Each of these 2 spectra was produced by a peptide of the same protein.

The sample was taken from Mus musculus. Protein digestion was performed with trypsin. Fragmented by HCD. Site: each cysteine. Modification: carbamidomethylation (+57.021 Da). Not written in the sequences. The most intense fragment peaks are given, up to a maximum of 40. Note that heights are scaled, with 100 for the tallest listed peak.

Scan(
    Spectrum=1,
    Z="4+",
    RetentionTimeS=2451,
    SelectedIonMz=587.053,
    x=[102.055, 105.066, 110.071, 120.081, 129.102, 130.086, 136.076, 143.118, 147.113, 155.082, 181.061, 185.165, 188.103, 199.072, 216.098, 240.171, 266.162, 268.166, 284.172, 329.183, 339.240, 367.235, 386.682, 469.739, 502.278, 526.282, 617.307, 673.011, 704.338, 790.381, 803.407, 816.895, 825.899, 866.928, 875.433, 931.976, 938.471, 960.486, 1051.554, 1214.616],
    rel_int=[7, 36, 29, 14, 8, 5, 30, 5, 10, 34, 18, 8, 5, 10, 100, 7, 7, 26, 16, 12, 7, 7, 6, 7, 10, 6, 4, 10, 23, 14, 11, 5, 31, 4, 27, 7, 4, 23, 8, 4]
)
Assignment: SQLPGIVAGGRDDLYVSDAFHK, 0.99
Fragment annotation: b(2) = 216.098, internal PG = 155.082, y(15)^2+ = 825.899, Imm-Y = 136.076, Imm-H = 110.071, y(16)^2+ = 875.433, internal LPG = 268.166, y(6) = 704.338, y(18)^2+ = 960.486, y(2) = 284.172, y(14)^2+ = 790.381, Imm-F = 120.081, b(3) = 329.183, y(7) = 803.407, b(2)-NH3 = 199.072, y(4) = 502.278, y(19)^3+ = 673.011, y(1) = 147.113, y(1)-H2O = 129.102, internal PGIV = 367.235, y(2)-H2O = 266.162, y(17)^2+ = 931.976, y(1)-NH3 = 130.086, y(15)-H2O^2+ = 816.895, a(2) = 188.103, y(5) = 617.307, y(16)-NH3^2+ = 866.928

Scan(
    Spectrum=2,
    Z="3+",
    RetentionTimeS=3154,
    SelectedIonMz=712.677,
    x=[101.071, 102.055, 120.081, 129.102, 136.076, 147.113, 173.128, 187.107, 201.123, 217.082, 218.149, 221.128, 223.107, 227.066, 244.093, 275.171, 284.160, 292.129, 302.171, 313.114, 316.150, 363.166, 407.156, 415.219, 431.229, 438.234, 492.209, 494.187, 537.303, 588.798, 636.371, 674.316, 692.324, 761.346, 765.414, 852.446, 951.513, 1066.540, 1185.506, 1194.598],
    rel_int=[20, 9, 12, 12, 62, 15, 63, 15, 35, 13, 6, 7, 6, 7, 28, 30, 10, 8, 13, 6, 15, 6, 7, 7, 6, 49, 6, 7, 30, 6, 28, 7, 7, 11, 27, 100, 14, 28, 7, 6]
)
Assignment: SLTFNESYQDVSEVVYGAK, 0.99
Fragment annotation: y(8) = 852.446, a(2) = 173.128, Imm-Y = 136.076, y(4) = 438.234, b(2) = 201.123, y(3) = 275.171, y(5) = 537.303, y(10) = 1066.540, y(6) = 636.371, internal NE = 244.093, y(7) = 765.414, Imm-Q = 101.071, internal VSE = 316.150, y(1) = 147.113, internal VS = 187.107, y(9) = 951.513, b(3) = 302.171, internal ES = 217.082, Imm-F = 120.081, y(1)-H2O = 129.102, b(7)-H2O = 761.346, b(3)-H2O = 284.160, Imm-E = 102.055, internal YQ = 292.129, internal NESY = 494.187, b(6)-H2O = 674.316, internal YQD = 407.156, internal VSEV = 415.219, b(6) = 692.324, b(10) = 1185.506, y(11)-H2O^2+ = 588.798, internal TFN = 363.166, b(4)-H2O = 431.229, y(11) = 1194.598, y(2) = 218.149, internal TFNE = 492.209

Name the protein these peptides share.
Antithrombin-III (Serpinc1, P32261).

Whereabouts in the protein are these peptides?
SLTFNESYQDVSEVVYGAK (184-202), SQLPGIVAGGRDDLYVSDAFHK (382-403).

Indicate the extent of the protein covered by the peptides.
Of 465 residues, they cover 41 (9%).